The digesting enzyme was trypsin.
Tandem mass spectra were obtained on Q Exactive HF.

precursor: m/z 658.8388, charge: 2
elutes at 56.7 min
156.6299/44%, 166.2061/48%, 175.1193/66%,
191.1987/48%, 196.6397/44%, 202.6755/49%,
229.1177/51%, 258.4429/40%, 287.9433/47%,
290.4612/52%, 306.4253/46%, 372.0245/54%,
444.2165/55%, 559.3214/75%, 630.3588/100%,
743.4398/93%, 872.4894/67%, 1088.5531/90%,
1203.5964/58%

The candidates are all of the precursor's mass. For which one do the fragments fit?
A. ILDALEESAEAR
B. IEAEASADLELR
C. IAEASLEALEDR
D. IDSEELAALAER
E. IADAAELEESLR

Answer: D, IDSEELAALAER. Compare the matched b and y ions: 2 for A, 2 for B, 2 for C, 8 for D and 2 for E.

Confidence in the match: 0.99
Ions assigned: y1+ +R 175.1193; y5+ 559.3214; y6+ +A 630.3588; y7+ +L 743.4398; y8+ +E 872.4894; y10+ +SE 1088.5531; y11+ +D 1203.5964; b2+ +ID 229.1177